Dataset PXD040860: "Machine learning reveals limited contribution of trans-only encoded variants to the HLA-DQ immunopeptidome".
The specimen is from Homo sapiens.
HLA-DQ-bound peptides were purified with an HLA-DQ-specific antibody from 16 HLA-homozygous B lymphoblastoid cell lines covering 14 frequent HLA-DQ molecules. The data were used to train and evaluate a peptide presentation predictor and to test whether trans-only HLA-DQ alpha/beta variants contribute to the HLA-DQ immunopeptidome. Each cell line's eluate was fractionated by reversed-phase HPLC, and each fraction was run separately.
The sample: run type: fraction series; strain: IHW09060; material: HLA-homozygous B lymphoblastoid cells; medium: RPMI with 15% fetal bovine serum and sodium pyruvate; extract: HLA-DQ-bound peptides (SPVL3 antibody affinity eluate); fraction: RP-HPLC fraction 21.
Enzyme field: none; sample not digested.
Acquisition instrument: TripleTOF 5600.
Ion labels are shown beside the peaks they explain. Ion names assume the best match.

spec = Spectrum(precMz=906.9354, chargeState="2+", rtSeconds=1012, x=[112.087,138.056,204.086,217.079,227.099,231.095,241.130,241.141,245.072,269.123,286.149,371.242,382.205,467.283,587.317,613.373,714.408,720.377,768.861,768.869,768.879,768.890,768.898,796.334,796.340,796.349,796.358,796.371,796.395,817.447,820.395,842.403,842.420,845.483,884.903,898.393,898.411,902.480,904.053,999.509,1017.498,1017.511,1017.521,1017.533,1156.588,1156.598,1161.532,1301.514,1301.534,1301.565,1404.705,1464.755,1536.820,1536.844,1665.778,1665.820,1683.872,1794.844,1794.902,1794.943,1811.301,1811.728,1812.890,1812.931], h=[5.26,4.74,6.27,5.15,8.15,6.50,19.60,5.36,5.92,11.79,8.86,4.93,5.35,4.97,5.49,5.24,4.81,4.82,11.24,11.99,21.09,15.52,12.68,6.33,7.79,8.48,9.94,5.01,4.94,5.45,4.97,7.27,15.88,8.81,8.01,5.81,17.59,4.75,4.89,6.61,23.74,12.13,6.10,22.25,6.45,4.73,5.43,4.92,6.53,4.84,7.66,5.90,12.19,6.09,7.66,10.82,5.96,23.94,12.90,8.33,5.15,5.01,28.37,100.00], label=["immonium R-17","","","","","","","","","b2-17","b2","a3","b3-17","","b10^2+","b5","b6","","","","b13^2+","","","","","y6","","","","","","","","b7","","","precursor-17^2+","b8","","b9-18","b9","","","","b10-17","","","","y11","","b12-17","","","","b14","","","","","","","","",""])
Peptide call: RELLTTMGDRFTDEE
Assignment confidence: 99%
Runners-up: none
Formula: C75H121N21O29S
Theoretical neutral mass: 1811.8360 Da
Precursor neutral mass: 1811.856 Da